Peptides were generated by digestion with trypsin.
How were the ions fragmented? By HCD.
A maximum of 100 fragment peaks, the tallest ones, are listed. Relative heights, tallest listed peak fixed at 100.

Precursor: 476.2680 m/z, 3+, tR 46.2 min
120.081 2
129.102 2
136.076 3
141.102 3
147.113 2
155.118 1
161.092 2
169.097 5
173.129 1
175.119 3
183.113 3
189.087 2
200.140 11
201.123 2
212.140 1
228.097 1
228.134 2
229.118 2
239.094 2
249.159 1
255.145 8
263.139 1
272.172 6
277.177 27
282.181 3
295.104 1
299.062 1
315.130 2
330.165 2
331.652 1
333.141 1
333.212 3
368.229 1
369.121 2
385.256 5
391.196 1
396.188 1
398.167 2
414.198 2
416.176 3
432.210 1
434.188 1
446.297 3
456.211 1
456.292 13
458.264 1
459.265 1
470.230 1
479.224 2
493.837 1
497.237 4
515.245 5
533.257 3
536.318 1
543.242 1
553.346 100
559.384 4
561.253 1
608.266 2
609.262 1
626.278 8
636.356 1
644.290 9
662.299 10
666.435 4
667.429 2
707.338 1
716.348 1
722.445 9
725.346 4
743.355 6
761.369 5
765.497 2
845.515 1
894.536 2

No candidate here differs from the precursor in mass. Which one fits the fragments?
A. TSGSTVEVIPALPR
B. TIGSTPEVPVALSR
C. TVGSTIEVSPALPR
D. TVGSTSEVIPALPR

Answer: A

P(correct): 99%
Peak assignments: y5 = 553.346 | y5^2 = 277.177 | y4 = 456.292 | b7 = 662.299 | b7-H2O = 644.290 | y2-NH3 = 255.145 | b8-H2O = 743.355 | y2 = 272.172 | y3 = 385.256 | b8 = 761.369 | int PA = 169.097 | b6-H2O = 515.245 | y6 = 666.435 | int PA-CO = 141.102 | int TV-H2O = 183.113 | int IPA = 282.181 | b6 = 533.257 | y1 = 175.119 | b5-H2O = 416.176 | int TV = 201.123 | b2 = 189.087 | y7 = 765.497 | b4-H2O = 315.130 | y8 = 894.536 | a2 = 161.092 | int TVE = 330.165 | int VE = 229.118 | y5-NH3 = 536.318 | y3-NH3 = 368.229 | b3-H2O = 228.097 | int TV-CO = 173.129 | b5 = 434.188 | b4 = 333.141